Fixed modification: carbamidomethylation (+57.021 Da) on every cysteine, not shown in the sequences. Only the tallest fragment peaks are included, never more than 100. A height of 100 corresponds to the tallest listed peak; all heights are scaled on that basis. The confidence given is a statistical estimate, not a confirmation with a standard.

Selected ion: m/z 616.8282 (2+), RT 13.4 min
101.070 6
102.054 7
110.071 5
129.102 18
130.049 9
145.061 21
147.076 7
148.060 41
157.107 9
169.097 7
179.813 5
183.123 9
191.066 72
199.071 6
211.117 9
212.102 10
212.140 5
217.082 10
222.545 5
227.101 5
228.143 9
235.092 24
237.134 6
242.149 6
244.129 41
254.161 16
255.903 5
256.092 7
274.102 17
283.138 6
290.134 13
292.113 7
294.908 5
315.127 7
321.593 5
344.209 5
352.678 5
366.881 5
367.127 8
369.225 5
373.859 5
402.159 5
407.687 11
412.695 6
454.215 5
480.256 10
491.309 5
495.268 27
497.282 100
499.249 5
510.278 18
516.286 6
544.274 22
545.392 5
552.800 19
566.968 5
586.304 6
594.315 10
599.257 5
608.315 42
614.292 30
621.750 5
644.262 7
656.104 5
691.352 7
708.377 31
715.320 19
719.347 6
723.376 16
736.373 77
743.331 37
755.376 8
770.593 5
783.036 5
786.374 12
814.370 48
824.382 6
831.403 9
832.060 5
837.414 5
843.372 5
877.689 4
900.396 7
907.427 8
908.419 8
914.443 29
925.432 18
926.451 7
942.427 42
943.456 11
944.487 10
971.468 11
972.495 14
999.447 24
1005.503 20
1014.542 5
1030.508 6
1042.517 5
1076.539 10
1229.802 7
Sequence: RAPANPEPRPQ
Confidence: very high, 99%
Modified residues: none; Calculated monoisotopic mass: 1231.6422 Da
Peak assignments: Imm-Q 101.070, Imm-E 102.054, y1-NH3 130.049, y1 147.076, b2-NH3 211.117, y2-NH3 227.101, b2 228.143, y2 244.129, int PAN 283.138, y4-NH3 480.256, b9++ 495.268, y4 497.282, b5 510.278, precursor-NH3++ 608.315, a7 708.377, b7-NH3 719.347, y6 723.376, b7 736.373, y7 837.414, b9-NH3 972.495, y9 1005.503, y10 1076.539

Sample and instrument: Recorded for this sample: run type: standard. Fragmented by HCD. The sample consists of synthetic peptides.